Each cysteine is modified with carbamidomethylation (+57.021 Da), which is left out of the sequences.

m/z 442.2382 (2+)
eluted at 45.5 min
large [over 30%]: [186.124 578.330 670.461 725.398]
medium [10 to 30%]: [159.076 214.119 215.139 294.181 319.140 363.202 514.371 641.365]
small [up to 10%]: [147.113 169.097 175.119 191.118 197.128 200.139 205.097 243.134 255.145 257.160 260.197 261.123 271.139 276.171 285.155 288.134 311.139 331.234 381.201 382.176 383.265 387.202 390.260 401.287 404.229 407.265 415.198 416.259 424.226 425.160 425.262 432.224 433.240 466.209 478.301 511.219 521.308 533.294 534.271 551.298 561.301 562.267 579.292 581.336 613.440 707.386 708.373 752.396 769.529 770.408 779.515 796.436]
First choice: SAFGNIFK (99%)
Modifications: none | Chemical formula: C42H62N10O11 | Monoisotopic mass: 882.4600 Da | Mass error: +2.1 ppm | Explained intensity: 49% | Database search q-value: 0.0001 | Species: Toxoplasma gondii | Residues whose order the peaks leave open: none
Peaks accounted for: 147.113 y1, 294.181 y2, 407.265 y3, 521.308 y4, 578.330 y5, 725.398 y6, 363.202 y6^2, 796.436 y7, 159.076 b2, 276.171 y2-H2O, 561.301 y5-NH3, 708.373 y6-NH3, 288.134 b3-H2O, 205.097 internal FG, 285.155 internal GNI, 319.140 internal FGN, 432.224 internal FGNI

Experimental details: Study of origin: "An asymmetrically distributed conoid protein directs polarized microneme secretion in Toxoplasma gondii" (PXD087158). Source organism: Toxoplasma gondii ME49. Proximity-labelling proteomics in Toxoplasma gondii to map protein neighbourhoods of the inner conoid. CF5-TurboID samples were compared with cytosolic TurboID controls, and N- and C-terminal ICAT TurboID fusions were compared with matching controls, with two to three biological replicates each. Sample details: extract: streptavidin enrichment of biotinylated proteins, in-gel tryptic digest. The protein sample was treated with trypsin for digestion.